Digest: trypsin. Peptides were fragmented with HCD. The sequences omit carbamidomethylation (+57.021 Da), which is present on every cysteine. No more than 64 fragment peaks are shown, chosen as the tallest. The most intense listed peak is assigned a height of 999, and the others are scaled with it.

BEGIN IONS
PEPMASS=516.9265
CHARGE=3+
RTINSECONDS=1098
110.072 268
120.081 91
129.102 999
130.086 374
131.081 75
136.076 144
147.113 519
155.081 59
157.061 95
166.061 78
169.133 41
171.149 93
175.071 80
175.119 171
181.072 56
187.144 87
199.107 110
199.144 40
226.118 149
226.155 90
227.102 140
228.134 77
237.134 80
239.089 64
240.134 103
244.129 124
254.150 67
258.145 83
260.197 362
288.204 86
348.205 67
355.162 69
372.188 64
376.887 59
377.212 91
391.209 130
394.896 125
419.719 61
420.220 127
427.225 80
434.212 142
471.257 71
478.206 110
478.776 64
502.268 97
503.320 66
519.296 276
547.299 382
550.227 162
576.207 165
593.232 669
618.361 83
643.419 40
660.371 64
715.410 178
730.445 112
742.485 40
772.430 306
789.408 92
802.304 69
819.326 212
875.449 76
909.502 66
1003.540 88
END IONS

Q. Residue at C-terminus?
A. The residue is lysine (K).

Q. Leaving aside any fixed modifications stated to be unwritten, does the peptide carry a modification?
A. Yes, the following: carbamylation on the N-terminus.

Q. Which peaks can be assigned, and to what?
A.
ion	m/z
y1 +K	147.11
y2 +I	260.20
y4 +KD	503.32
y6 +VQ	730.45
y8^2+ +PE	478.78
b3 +[Carbamyl]-RYD	478.21
b4 +D	593.23
b6 +PE	819.33
y1-H2O	129.10
y1-NH3	130.09
b4-NH3	576.21
b6-NH3	802.30
QKD internal	372.19
VQKD internal	471.26
Imm-Y	136.08

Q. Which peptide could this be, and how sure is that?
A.
- [Carbamyl]-RYDDPEVQKDIK	0.99

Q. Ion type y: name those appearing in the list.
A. y1, y2, y4, y6 and y8.

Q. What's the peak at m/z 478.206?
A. At m/z 478.206 the ion is b3, which denotes the first 3 residues (RYD), charge 1+.

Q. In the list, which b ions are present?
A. b3, b4 and b6.